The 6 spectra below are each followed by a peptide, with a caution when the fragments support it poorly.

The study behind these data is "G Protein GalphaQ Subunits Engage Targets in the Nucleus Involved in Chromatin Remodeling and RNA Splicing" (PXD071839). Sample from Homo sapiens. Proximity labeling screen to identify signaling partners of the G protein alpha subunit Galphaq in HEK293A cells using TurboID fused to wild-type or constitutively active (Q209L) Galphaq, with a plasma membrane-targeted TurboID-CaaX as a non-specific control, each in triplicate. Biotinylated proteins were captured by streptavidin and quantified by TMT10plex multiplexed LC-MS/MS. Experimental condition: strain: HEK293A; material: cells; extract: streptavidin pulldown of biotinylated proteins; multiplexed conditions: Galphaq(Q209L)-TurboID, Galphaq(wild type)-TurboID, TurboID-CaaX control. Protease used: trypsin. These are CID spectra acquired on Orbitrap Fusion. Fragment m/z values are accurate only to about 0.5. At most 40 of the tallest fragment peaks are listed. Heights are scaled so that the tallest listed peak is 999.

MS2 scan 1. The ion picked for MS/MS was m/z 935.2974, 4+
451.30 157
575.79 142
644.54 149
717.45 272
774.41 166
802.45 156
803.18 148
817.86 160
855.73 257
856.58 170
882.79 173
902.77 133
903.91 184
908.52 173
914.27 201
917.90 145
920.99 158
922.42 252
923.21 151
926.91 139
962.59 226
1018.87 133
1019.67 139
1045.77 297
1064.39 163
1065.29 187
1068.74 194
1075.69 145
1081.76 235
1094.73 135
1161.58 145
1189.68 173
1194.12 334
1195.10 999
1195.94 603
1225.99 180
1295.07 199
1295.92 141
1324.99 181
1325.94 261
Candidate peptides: {"(tmtpro)-GEVDVSLANVEGDLK(tmtpro)GPALDIK(tmtpro)GPK(tmtpro)": "firm"}
Explained peaks: y(1) 451.30, y(12) 3+ 717.45, y(15) 3+ 817.86, y(11) 2+ 1018.87, y(4)-H2O 1019.67, b(23) 3+ 1064.39, b(8) 1075.69, y(14) 2+ or a(9) 1161.58, b(9) 1189.68, y(15) 2+ 1225.99, b(20) 2+ 1295.07

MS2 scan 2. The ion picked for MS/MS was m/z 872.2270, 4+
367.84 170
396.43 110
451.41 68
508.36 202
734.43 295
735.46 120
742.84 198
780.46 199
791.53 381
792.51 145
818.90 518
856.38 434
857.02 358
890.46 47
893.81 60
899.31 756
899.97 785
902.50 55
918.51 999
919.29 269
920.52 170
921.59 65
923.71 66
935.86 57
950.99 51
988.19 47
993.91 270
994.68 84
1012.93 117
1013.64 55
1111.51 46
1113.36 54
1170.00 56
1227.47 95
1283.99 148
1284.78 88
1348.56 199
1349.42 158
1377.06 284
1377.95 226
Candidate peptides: {"(tmtpro)-LEGDLK(tmtpro)GPHVDVSGPDIDIEGPEGK(tmtpro)": "good"}
Explained peaks: y(4) 2+ 367.84, y(5) 2+ 396.43, y(1) 451.41, y(2) 508.36, y(4) 734.43, y(4) isotope 735.46, b(17) 3+ 780.46, y(5) 791.53, y(5) isotope 792.51, b(18) 3+ 818.90, b(19) 3+ 856.38, b(20) 3+ 899.31, y(6)-H2O 902.50, b(21) 3+ 918.51, y(6) 920.52, y(6) isotope 921.59, b(23) 3+ 993.91, b(24) 3+ 1012.93, y(19) 2+ 1111.51, b(16) 2+ 1113.36, b(17) 2+ 1170.00, b(18) 2+ 1227.47, b(19) 2+ 1283.99, b(20) 2+ 1348.56, b(21) 2+ 1377.06

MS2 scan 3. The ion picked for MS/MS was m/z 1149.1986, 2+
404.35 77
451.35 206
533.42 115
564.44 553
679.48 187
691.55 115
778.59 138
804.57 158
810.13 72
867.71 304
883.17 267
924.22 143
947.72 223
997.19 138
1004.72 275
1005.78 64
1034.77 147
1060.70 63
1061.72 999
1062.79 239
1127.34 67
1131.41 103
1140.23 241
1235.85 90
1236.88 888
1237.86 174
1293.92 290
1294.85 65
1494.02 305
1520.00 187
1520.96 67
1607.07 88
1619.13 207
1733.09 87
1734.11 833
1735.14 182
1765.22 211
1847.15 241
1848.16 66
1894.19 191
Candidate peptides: {"(tmtpro)-VEGTLK(tmtpro)GPEVDLK(tmtpro)": "firm"}
Explained peaks: b(1) 404.35, y(1) 451.35, b(2) 533.42, y(2) 564.44, y(3) 679.48, b(4) 691.55, y(4) 778.59, b(5) 804.57, b(10) 2+ 810.13, b(11) 2+ 867.71, y(11) 2+ 883.17, b(12) 2+ 924.22, y(12) 2+ 947.72, y(6) 1004.72, y(6) isotope 1005.78, y(7) 1061.72, y(7) isotope 1062.79, precursor-H2O 2+ 1140.23, b(6) 1236.88, b(6) isotope 1237.86, b(7) 1293.92, b(7) isotope 1294.85, y(8) 1494.02, b(9) 1520.00, b(9) isotope 1520.96, y(9) 1607.07, b(10) 1619.13, b(11) 1734.11, b(11) isotope 1735.14, y(11) 1765.22, b(12) 1847.15, b(12) isotope 1848.16, y(12) 1894.19

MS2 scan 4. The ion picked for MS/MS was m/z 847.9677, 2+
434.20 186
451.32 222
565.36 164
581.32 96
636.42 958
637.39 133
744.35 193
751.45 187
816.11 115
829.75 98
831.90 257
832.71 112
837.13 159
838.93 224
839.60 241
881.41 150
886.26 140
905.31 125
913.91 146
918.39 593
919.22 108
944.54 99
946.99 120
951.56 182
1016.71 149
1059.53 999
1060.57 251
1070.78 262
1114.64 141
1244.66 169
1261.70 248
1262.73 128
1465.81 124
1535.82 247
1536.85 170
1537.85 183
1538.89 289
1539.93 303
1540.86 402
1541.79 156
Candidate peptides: {"(tmtpro)-EFYTVDGQK(tmtpro)": "firm"}
Explained peaks: b(1) 434.20, y(1) 451.32, b(2) 581.32, y(3) 636.42, y(3) isotope 637.39, b(3) 744.35, y(4) 751.45, precursor-H2O 2+ 838.93, b(5) 944.54, y(6) 951.56, b(6) 1059.53, b(6) isotope 1060.57, y(7) 1114.64, b(8) 1244.66, y(8) 1261.70, y(8) isotope 1262.73

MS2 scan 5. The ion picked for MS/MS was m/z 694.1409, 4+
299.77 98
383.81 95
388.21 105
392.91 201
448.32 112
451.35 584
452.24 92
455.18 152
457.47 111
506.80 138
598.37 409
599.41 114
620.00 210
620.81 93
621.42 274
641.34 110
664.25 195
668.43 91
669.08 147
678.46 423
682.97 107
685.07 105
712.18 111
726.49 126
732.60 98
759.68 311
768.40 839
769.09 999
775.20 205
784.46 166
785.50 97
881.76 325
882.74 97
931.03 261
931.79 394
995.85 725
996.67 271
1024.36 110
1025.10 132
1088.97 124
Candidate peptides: {"(tmtpro)-LK(tmtpro)GDVDVSLPEVEGEM(ox)K(tmtpro)": "firm"}
Explained peaks: y(2) 2+ 299.77, y(4) 2+ 392.91, y(1) 451.35, y(1) isotope 452.24, y(5) 2+ 457.47, y(6) 2+ 506.80, y(2) 598.37, y(2) isotope 599.41, y(8) 2+ 620.00, b(7) 2+ 668.43, b(8) 2+ 712.18, b(9)-H2O 2+ 759.68, b(9) 2+ 768.40, y(4) 784.46, y(4) isotope 785.50, b(11) 2+ 881.76, b(12) 2+ 931.03, b(13) 2+ 995.85, b(14) 2+ 1024.36, b(15) 2+ 1088.97

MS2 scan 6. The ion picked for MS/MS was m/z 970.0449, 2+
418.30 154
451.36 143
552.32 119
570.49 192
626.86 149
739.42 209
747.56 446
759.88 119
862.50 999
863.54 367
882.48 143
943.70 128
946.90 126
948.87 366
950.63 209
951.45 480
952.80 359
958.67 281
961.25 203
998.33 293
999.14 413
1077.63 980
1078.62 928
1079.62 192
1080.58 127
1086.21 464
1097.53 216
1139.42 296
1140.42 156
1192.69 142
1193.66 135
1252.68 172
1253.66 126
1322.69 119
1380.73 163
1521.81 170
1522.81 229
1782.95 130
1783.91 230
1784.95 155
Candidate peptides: {"(tmtpro)-LTVEDPVTVEYITR": "tentative"}
Explained peaks: b(1) 418.30, y(4) 552.32, b(4) 747.56, b(5) 862.50, b(5) isotope 863.54, precursor-H2O 2+ 961.25, y(9) 1077.63, y(10) 1192.69, y(13) 1521.81, a(11) 1522.81